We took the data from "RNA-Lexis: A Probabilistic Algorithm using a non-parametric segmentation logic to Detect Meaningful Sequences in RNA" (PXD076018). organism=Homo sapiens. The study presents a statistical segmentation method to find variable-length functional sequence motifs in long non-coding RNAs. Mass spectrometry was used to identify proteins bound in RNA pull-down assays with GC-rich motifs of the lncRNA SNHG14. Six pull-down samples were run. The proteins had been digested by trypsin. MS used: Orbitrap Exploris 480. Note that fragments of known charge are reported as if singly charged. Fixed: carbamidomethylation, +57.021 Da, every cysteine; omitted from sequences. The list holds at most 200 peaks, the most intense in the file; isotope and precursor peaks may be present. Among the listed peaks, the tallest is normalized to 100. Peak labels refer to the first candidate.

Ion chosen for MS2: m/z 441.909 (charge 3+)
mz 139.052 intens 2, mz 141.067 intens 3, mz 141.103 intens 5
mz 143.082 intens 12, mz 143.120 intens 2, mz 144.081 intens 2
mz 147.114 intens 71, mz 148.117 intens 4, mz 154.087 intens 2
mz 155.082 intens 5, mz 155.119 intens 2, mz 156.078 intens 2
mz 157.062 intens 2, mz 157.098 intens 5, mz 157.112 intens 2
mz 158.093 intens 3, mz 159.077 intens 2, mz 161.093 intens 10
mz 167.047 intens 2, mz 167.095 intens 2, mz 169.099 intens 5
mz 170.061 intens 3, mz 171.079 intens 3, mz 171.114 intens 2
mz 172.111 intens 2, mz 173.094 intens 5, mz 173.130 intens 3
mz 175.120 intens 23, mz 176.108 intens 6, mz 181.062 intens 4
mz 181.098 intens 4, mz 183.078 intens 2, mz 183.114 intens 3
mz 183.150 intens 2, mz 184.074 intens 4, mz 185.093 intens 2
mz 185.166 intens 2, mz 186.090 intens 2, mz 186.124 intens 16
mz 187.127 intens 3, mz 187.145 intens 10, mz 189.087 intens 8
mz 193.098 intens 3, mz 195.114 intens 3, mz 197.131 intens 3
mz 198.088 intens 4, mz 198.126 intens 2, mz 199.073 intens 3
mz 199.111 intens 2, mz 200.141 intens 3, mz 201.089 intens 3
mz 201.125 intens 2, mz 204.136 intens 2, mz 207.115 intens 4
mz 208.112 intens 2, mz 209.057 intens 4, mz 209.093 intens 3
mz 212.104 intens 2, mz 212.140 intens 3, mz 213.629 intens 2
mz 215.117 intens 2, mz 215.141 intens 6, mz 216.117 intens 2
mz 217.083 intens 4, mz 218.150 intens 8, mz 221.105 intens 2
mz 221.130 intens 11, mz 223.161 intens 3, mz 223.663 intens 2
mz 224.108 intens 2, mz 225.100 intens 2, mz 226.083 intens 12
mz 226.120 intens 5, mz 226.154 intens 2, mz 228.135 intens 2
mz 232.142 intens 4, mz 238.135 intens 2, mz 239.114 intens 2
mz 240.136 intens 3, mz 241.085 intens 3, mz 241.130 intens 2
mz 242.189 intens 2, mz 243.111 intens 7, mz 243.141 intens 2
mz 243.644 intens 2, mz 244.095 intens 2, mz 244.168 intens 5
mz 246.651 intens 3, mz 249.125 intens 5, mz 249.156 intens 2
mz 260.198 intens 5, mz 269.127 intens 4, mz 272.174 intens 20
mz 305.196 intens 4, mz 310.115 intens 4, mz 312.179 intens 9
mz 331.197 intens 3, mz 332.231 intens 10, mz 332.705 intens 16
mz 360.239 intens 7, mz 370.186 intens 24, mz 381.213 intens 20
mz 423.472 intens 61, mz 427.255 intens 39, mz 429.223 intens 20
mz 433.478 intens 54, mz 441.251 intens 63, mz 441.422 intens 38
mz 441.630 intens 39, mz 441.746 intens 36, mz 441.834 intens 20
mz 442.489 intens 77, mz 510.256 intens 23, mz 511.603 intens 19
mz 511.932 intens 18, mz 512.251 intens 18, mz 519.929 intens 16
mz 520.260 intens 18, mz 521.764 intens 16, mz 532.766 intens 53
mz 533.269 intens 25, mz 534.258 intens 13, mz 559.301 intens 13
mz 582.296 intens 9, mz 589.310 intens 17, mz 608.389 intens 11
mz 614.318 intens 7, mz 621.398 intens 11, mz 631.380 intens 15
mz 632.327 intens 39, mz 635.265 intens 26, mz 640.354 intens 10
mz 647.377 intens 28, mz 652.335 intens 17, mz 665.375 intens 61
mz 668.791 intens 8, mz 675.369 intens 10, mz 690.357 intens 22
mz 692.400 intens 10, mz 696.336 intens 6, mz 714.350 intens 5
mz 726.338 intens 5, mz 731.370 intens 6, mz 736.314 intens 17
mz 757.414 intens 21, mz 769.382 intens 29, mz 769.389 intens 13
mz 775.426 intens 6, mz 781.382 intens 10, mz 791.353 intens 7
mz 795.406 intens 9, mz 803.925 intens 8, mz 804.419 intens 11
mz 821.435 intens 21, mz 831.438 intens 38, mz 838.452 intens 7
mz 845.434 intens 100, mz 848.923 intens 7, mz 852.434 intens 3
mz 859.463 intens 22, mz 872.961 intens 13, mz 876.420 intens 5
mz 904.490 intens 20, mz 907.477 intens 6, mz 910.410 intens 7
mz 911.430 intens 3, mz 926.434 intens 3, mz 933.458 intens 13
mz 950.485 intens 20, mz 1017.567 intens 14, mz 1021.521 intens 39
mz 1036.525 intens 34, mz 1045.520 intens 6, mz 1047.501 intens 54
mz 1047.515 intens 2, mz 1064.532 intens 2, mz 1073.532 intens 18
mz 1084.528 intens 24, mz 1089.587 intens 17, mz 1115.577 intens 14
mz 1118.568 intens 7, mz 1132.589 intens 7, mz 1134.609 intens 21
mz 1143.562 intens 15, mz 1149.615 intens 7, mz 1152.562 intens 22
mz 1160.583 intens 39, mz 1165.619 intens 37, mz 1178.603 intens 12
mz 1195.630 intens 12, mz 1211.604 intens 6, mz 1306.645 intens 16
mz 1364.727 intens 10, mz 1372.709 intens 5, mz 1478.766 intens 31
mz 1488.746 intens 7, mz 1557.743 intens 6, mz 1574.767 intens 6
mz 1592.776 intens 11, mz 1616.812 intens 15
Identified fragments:
y1+ 147.114
b8-NH3+ 1047.501
b8++ 532.766
y5+ 632.327
b9-NH3+ 1160.583
y8-H2O+ 1036.525
y6+ 769.382
b8++ isotope 533.269
b6+ 821.435
b7+ 950.485
b9++ 589.310
b7-NH3+ 933.458
b6-NH3+ 804.419
b5+ 692.400
b5-NH3+ 675.369
y5-H2O+ 614.318
y9-H2O+ 1149.615
y2+ 260.198
y1+ isotope 148.117
b8+ 1064.532
y4-H2O++ 243.141
y2-H2O+ 242.189
Peptide call: RLNK[+43.0058]HEENLK, 60%; else [+43.0058]-RLNKHEENLK, 20%; else something else, 20%
The site of the modification is ambiguous.